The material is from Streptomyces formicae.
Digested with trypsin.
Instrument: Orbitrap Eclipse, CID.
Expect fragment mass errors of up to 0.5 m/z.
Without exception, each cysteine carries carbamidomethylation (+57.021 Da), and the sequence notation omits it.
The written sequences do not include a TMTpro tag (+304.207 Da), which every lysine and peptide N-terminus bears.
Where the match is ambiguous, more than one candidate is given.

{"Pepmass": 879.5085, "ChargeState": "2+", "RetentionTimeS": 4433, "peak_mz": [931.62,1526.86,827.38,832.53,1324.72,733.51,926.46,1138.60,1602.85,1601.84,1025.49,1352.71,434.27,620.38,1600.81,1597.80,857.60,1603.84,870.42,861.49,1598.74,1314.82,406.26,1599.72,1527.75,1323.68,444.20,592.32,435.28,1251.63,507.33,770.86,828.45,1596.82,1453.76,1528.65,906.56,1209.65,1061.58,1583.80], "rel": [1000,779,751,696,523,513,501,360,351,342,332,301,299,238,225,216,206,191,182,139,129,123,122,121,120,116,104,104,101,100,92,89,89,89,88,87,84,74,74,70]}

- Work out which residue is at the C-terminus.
  R, arginine.

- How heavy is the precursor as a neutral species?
  By the relation M = (m/z − 1.00728) × 2, M is 1757.002 Da.

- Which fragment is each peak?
  y4 444.20, y8 827.38, y9 +V 926.46, y10 +V 1025.49, y11 +L 1138.60, y12 +L 1251.63, y13 +T 1352.71, b1 +T 406.26, b2 +T 507.33, b3 +L 620.38, b4 +L 733.51, b5 +V 832.53, b6 +V 931.62, b10 1314.82, b12 +PD 1526.86, b13 +G 1583.80, a3 592.32, p-H2O++ 870.42, y8 M+1 828.45, b12 M+1 1527.75

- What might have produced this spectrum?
  TTLLVVPTANPDGR [almost certain]